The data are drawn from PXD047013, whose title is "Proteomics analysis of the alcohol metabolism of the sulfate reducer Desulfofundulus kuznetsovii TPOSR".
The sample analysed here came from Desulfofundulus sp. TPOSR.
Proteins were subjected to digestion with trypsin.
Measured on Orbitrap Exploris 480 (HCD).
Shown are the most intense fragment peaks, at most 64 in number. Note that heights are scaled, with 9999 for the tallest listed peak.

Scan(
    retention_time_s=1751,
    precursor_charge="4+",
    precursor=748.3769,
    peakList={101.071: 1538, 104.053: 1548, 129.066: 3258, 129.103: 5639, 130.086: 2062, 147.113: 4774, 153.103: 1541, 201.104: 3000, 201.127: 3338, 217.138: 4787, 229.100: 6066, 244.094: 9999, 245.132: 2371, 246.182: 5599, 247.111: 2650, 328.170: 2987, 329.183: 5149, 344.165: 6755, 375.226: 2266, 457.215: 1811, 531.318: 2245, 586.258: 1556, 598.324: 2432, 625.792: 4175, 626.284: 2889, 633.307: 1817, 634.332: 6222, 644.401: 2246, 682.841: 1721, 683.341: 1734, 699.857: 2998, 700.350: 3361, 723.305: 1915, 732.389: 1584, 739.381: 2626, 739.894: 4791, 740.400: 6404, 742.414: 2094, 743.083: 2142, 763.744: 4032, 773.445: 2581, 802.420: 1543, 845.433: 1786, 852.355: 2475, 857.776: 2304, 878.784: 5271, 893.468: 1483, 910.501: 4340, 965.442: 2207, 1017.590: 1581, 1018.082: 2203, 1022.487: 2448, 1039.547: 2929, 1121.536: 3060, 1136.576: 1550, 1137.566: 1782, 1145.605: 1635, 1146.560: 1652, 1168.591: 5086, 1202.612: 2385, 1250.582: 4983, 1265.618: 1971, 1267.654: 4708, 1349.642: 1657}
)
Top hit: AGDITEDPATKDLTVVVEDQETQKLM[+15.9949]K
Conf.: fairly confident
Molecular formula: C126H212N32O49S
Error: -0.6 ppm
Matched intensity: 25%
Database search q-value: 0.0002
Order taken from the database: A1-G2, T5-E6, P8-V16, D19-Q20, E21-M26
Identified fragments: 244.094: b3 | 129.103: y1-H2O | 878.784: y23^3 | 147.113: y1 | 763.744: y20^3 | 129.066: b2 | 1202.612: y21^2 | 130.086: y1-NH3 | 1265.618: y10 | 633.307: y10^2 | 683.341: y11^2 iso1 | 682.841: y11^2 | 1136.576: y9 | 104.053: imm M | 101.071: a2 | 893.468: y7